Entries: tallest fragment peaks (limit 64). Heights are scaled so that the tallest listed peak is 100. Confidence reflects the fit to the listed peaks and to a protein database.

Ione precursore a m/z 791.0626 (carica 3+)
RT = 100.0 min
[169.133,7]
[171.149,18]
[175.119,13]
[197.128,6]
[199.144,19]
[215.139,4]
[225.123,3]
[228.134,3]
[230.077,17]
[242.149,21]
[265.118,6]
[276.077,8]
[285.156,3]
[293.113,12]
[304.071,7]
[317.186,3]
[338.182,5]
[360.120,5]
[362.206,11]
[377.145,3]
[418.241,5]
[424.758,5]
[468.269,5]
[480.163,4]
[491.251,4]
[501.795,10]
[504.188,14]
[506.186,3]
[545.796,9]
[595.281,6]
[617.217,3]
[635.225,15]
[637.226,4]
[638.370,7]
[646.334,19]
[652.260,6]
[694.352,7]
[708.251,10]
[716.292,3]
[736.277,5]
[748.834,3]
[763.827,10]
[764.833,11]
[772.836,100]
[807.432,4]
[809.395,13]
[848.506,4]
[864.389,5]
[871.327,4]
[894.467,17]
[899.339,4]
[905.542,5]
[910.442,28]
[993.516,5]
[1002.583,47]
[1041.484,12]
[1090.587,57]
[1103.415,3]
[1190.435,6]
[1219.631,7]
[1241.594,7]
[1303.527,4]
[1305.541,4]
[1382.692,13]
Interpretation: DNFTSQSVM[+15.9949]ETLPGPLGIGHVR
Chance of being right: 90%
PTMs: oxidation on M9
Chemical formula: C102H163N29O34S
Monoisotopic mass: 2370.1638 Da
Precursor mass error: +0.9 ppm
Intensity explained: 17%
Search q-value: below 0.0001
Species: Ruegeria pomeroyi
Stretches of unproven order: D1-N2, T4-L12, P13-G14, P15-L16, G17-I18, G19-V21
Labelled peaks: {"y1": 175.119, "b2": 230.077, "b3-NH3": 360.120, "b3": 377.145, "y8^2": 424.758, "y4": 468.269, "y10^2": 501.795, "y6": 638.370, "y8": 848.506, "y10": 1002.583}

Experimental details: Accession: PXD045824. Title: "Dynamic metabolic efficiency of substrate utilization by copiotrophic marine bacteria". The study covers Alteromonas macleodii and Ruegeria pomeroyi DSS-3. Conditions of this sample: strain: DSS-3; material: cells; medium: acetate. Protein cleavage by trypsin. What were the spectra measured on? Orbitrap Fusion.